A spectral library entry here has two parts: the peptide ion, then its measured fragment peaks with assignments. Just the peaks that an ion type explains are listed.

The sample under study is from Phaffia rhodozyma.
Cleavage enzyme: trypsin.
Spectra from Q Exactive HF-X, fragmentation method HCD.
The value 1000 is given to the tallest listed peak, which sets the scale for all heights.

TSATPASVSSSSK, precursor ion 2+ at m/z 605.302
129.102[32] "y1-H2O"
141.102[30] "int. PA-CO"
145.097[38] "int. AT-CO"
147.113[21] "y1"
155.082[23] "int. AT-H2O"
159.077[24] "int. SA"
161.092[142] "a2"
169.097[45] "int. PA"
171.076[199] "b2-H2O"
173.092[115] "int. AT"
189.087[220] "b2"
234.145[31] "y2"
242.113[375] "b3-H2O"
256.130[25] "int. PAS"
260.124[191] "b3"
321.177[24] "y3"
333.177[31] "a4"
343.161[126] "b4-H2O"
361.171[139] "b4"
408.209[42] "y4"
416.215[35] "y9-H2O^2"
425.219[284] "y9^2"
466.739[35] "y10-H2O^2"
475.741[49] "y10^2"
495.241[145] "y5"
502.256[95] "y11-H2O^2"
545.773[23] "y12-H2O^2"
594.309[51] "y6"
596.297[67] "precursor-H2O^2"
681.340[134] "y7"
752.378[102] "y8"
831.419[47] "y9-H2O"
849.431[1000] "y9"
950.477[110] "y10"
1003.510[20] "y11-H2O"
1021.515[115] "y11"
Reliability: almost certain, 99%

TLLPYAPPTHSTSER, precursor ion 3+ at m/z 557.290
110.071[63] "Imm-H"
136.076[93] "Imm-Y"
141.102[66] "int. AP-CO"
169.097[50] "int. AP"
175.119[83] "y1"
183.149[37] "int. LP-CO"
187.144[625] "a2"
197.128[104] "b2-H2O"
211.144[40] "int. LP"
215.139[649] "b2"
233.128[275] "int. PY-CO"
261.123[244] "int. PY"
310.212[52] "b3-H2O"
328.223[57] "b3"
332.160[201] "int. PYA"
358.670[44] "y6^2"
448.217[244] "y12^3"
457.719[88] "y8^2"
497.241[58] "y9-H2O^2"
506.246[1000] "y9^2"
541.764[205] "y10^2"
579.274[83] "y5"
623.298[51] "y11^2"
671.822[117] "y12^2"
716.331[45] "y6"
817.378[38] "y7"
914.432[187] "y8"
1011.485[286] "y9"
1082.523[88] "y10"
Reliability: almost certain, 99%

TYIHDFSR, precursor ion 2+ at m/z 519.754
110.071[200] "Imm-H"
136.076[130] "Imm-Y"
158.092[20] "y1-NH3"
175.119[102] "y1"
223.155[33] "int. IH-CO"
237.123[1000] "a2"
245.123[21] "y2-NH3"
251.150[88] "int. IH"
253.093[76] "int. HD"
262.151[37] "y2"
265.118[464] "b2"
331.156[720] "y5^2"
366.177[28] "int. IHD"
387.698[281] "y6^2"
400.161[17] "int. HDF"
409.219[321] "y3"
469.229[67] "y7^2"
507.219[19] "y4-NH3"
510.748[31] "precursor-H2O^2"
524.246[462] "y4"
630.287[17] "b5"
643.293[21] "y5-H2O"
644.277[40] "y5-NH3"
661.305[795] "y5"
757.363[21] "y6-NH3"
774.389[468] "y6"
937.452[31] "y7"
Reliability: almost certain, 99%

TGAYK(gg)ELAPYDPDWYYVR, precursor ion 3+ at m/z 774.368
136.076[225] "Imm-Y"
159.076[225] "b2"
175.119[261] "y1"
212.103[85] "b3-H2O"
230.114[201] "b3"
376.150[602] "int. PYD"
437.251[103] "y3"
485.271[83] "int. K(gg)EL"
499.740[225] "y7^2"
556.308[147] "int. K(gg)ELA"
600.314[210] "y4"
635.312[75] "b5"
687.310[151] "y10^2"
764.358[81] "b6"
779.379[260] "y12^2"
786.392[443] "y5"
877.440[98] "b7"
901.417[167] "y6"
948.478[269] "b8"
998.473[1000] "y7"
1113.500[293] "y8"
1276.565[112] "y9"
1373.615[202] "y10"
Reliability: almost certain, 99%